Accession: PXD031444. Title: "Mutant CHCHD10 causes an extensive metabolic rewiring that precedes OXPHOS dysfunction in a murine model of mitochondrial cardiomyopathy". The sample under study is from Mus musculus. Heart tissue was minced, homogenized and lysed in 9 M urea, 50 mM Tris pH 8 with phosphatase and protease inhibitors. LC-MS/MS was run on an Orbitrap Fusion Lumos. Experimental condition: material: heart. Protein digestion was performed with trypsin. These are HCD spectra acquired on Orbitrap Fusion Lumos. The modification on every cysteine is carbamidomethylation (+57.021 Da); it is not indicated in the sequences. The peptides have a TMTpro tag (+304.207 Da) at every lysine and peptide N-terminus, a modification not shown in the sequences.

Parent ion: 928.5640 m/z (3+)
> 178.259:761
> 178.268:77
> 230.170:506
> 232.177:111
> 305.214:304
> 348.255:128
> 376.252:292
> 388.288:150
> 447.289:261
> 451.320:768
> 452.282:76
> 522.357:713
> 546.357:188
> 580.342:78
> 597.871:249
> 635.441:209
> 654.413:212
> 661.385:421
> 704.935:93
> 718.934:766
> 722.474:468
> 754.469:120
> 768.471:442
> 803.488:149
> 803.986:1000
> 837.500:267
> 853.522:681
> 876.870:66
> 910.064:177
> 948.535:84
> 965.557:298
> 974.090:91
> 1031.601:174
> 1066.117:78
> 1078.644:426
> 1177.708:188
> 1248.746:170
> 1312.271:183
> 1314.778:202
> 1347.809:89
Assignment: AAVDTKLEVAVLQDSIAK
Certainty: 99%
Precursor mass error: +2.7 ppm
Explained intensity: 78%
Cleavages seen: 16 of 17
Protein: Proline dehydrogenase 1, mitochondrial (Prodh, Q9WU79)
Measured neutral mass: 2782.670 Da
Assigned peaks:
> 178.259:761 <?>
> 178.268:77 <?>
> 230.170:506 <?>
> 232.177:111 <?>
> 305.214:304 <cleaved tag>
> 348.255:128 <a1>
> 376.252:292 <b1>
> 388.288:150 <?>
> 447.289:261 <b2>
> 451.320:768 <y1>
> 452.282:76 <?>
> 522.357:713 <y2>
> 546.357:188 <b3>
> 580.342:78 <?>
> 597.871:249 <b6^2+>
> 635.441:209 <y3>
> 654.413:212 <b7^2+>
> 661.385:421 <b4>
> 704.935:93 <?>
> 718.934:766 <b8^2+>
> 722.474:468 <y4>
> 754.469:120 <?>
> 768.471:442 <b9^2+>
> 803.488:149 <?>
> 803.986:1000 <b10^2+>
> 837.500:267 <y5>
> 853.522:681 <b11^2+>
> 876.870:66 <?>
> 910.064:177 <b12^2+>
> 948.535:84 <y6-NH3>
> 965.557:298 <y6>
> 974.090:91 <b13^2+>
> 1031.601:174 <b14^2+>
> 1066.117:78 <b15-H2O^2+>
> 1078.644:426 <y7>
> 1177.708:188 <y8>
> 1248.746:170 <y9>
> 1312.271:183 <?>
> 1314.778:202 <?>
> 1347.809:89 <y10>